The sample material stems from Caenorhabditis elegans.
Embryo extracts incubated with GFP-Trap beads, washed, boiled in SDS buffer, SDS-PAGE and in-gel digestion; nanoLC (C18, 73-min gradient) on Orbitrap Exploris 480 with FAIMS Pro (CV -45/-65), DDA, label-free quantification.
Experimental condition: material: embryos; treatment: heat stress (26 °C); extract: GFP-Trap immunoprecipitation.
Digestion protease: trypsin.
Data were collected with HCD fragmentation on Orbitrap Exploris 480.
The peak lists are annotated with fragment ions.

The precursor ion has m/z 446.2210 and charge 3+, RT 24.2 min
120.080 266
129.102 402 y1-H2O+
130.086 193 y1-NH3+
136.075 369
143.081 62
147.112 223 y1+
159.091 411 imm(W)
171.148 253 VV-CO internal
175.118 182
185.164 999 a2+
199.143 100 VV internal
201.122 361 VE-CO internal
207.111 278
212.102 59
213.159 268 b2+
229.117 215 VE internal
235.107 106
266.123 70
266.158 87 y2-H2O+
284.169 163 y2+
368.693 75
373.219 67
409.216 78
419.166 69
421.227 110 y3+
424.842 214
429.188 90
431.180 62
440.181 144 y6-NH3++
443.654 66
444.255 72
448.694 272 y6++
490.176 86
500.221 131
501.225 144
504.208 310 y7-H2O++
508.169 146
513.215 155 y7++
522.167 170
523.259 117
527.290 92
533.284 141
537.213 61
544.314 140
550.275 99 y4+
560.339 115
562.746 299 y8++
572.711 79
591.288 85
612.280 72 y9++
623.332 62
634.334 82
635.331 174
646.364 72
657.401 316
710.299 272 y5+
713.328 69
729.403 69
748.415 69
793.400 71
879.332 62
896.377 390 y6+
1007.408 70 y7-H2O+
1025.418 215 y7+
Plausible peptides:
- LVVEWC(cam)EHHK (99%)
Calculated monoisotopic mass: 1335.6394 Da
Matched intensity: 56%
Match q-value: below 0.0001
Protein match: Skp1-related protein (skr-15, G5EE88)
Protein's organism: Caenorhabditis elegans